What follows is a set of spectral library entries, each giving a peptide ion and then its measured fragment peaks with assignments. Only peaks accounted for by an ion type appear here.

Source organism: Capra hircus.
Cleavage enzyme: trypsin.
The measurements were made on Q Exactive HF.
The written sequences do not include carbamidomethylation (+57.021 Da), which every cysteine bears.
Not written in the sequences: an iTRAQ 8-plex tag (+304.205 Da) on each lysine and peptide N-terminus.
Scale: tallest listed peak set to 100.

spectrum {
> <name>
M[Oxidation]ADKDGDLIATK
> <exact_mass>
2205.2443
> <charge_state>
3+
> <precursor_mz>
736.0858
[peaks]
305.208,67% (whole tag);451.313,84% (y1);452.243,43% (b1);459.287,19% (b2-CH4SO)
523.284,13% (b2);552.363,60% (y2);574.311,65% (b3-CH4SO);593.319,25% (b5^2)
623.400,86% (y3);638.310,24% (b3);679.344,100% (b7^2);714.756,35% (p-CH4SO^3)
784.970,14% (y9^2);849.567,27% (y5);1021.619,26% (y7);1293.676,15% (b7-CH4SO)
}
Posterior probability: 99%

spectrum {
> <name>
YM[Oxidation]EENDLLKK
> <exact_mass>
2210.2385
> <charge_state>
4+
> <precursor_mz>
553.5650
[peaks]
102.055,46% (imm E);136.076,40% (imm Y);305.209,43% (whole tag);440.277,24% (a1)
442.308,41% (y2^2);451.315,65% (y1);468.272,100% (b1);498.851,25% (y3^2)
551.311,13% (b2-CH4SO);555.396,16% (y4^2);612.906,5% (y5^2);615.305,25% (b2)
669.926,8% (y6^2);744.342,18% (b3);1038.461,12% (b6-CH4SO);1102.468,10% (b6)
}
Posterior probability: 99%

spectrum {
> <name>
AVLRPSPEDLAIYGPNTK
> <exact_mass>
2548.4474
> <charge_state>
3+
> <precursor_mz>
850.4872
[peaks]
136.076,26% (imm Y);185.128,10% (LA internal);305.211,16% (whole tag);376.245,24% (b1)
451.317,31% (y1);475.315,9% (b2);635.357,100% (b9^2);666.406,12% (y3)
691.903,43% (b10^2);727.421,49% (b11^2);763.454,11% (y4);820.476,12% (y5)
1269.703,20% (b9)
}
Posterior probability: 99%

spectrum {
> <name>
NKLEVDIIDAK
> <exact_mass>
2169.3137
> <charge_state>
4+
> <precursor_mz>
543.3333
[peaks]
102.055,5% (imm E);201.124,9% (EV-CO internal);211.108,3% (EV-H2O internal);215.102,2% (VD internal)
229.118,6% (EV internal);243.134,3% (LE internal);305.209,11% (whole tag);419.254,10% (b1)
426.278,54% (b2^2);451.315,31% (y1);482.820,25% (b3^2);522.352,20% (y2)
547.342,46% (b4^2);596.874,8% (b5^2);619.369,3% (y3-H2O);637.378,27% (y3)
645.879,4% (b6-NH3^2);654.389,100% (b6^2);710.932,3% (b7^2);750.467,4% (y4)
}
Posterior probability: 99%

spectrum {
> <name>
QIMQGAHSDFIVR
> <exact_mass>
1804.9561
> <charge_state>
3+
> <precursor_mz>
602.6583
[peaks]
101.071,18% (imm Q);104.053,28% (imm M);110.071,100% (imm H);158.093,7% (y1-NH3)
175.119,32% (y1);181.109,3% (AH-CO internal);186.087,4% (QG internal);209.103,3% (AH internal)
225.098,5% (HS internal);257.161,8% (y2-NH3);274.188,6% (y2);317.126,3% (MQG internal)
340.125,5% (HSD internal);350.135,10% (SDF internal);387.270,5% (y3);405.272,8% (a1)
428.228,5% (y7-H2O^2);433.267,88% (b1);437.232,7% (y7^2);463.221,3% (SDFI internal)
487.195,4% (HSDF internal);518.357,9% (a2);534.340,36% (y4);546.351,42% (b2)
556.782,4% (y10-NH3^2);627.811,3% (b9-H2O^2);636.816,8% (b9^2);649.371,13% (y5)
677.391,14% (b3);736.399,41% (y6);805.451,6% (b4);862.473,11% (b5)
873.457,15% (y7);905.516,4% (a6);933.510,9% (b6);944.492,6% (y8)
1001.515,16% (y9);1112.552,5% (y10-NH3);1129.572,7% (y10);1260.618,5% (y11)
}
Posterior probability: 99%

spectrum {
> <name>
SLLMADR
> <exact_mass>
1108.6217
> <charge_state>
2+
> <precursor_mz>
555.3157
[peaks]
104.053,13% (imm M);112.087,12% (imm R-NH3);158.093,15% (y1-NH3);175.119,100% (y1)
227.175,4% (LL internal);245.131,3% (LM internal);273.119,15% (y2-NH3);290.146,6% (y2)
305.212,4% (whole tag);318.112,4% (MAD internal);344.156,13% (y3-NH3);361.182,8% (y3)
392.240,22% (b1);475.198,6% (y4-NH3);477.328,5% (a2);487.315,8% (b2-H2O)
492.221,14% (y4);505.325,23% (b2);546.310,7% (p-H2O^2);588.280,4% (y5-NH3)
590.419,4% (a3);605.306,19% (y5);618.411,29% (b3);718.384,15% (y6)
749.450,6% (b4);935.522,5% (b6)
}
Posterior probability: 99%